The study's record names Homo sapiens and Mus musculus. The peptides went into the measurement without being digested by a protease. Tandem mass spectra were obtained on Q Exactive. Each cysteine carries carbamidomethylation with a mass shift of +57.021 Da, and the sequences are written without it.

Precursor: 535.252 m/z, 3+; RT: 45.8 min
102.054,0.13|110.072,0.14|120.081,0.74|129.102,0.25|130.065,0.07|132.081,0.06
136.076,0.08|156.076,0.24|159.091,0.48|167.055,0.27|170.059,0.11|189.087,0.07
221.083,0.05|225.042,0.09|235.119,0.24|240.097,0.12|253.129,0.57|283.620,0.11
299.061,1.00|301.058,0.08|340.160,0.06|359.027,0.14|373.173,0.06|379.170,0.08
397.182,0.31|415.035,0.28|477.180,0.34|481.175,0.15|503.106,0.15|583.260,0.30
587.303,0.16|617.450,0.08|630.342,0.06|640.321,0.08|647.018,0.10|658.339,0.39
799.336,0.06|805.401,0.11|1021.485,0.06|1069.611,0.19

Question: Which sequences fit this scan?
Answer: {"KEDTLAFSEWGSPH": 0.99}

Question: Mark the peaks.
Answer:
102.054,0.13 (E immonium)|110.072,0.14 (H immonium)|120.081,0.74 (F immonium)|129.102,0.25 (none)|130.065,0.07 (none)|132.081,0.06 (none)
136.076,0.08 (none)|156.076,0.24 (y1)|159.091,0.48 (W immonium)|167.055,0.27 (none)|170.059,0.11 (none)|189.087,0.07 (none)
221.083,0.05 (none)|225.042,0.09 (none)|235.119,0.24 (y2-H2O)|240.097,0.12 (none)|253.129,0.57 (y2)|283.620,0.11 (none)
299.061,1.00 (none)|301.058,0.08 (none)|340.160,0.06 (y3)|359.027,0.14 (none)|373.173,0.06 (b3)|379.170,0.08 (y4-H2O)
397.182,0.31 (y4)|415.035,0.28 (none)|477.180,0.34 (none)|481.175,0.15 (none)|503.106,0.15 (none)|583.260,0.30 (y5)
587.303,0.16 (b5)|617.450,0.08 (none)|630.342,0.06 (a6)|640.321,0.08 (b6-H2O)|647.018,0.10 (none)|658.339,0.39 (b6)
799.336,0.06 (y7)|805.401,0.11 (b7)|1021.485,0.06 (b9)|1069.611,0.19 (none)